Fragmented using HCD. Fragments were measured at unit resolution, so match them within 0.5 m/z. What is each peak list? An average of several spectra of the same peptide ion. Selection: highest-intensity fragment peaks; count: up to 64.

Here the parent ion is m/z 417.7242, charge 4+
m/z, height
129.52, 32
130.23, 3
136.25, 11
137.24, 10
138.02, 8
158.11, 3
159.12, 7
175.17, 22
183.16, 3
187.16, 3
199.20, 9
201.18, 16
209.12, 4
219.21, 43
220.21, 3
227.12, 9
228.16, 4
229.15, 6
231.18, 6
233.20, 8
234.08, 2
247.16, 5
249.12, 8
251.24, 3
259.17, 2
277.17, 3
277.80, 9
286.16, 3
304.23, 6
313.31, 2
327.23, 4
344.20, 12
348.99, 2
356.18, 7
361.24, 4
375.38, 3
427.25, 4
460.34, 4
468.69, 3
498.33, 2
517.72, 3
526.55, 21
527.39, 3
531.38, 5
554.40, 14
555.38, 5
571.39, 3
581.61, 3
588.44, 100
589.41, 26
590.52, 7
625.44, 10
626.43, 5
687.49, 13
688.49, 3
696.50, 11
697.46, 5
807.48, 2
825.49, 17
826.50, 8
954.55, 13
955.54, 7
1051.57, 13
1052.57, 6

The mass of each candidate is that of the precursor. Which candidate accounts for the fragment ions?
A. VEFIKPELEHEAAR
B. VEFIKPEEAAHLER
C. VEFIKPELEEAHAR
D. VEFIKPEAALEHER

Choice B (VEFIKPEEAAHLER).

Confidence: almost certain, 99%
Peaks accounted for: 175.17 y1 +R, 304.23 y2 +E, 554.40 y4 +HL, 277.80 y4++, 625.44 y5 +A, 825.49 y7 +EA, 954.55 y8 +E, 1051.57 y9 +P, 526.55 y9++, 229.15 b2 +VE, 807.48 y7-H2O, 201.18 a2, 696.50 y6 or b6-H2O, 555.38 y4 iso1, 1052.57 y9 iso1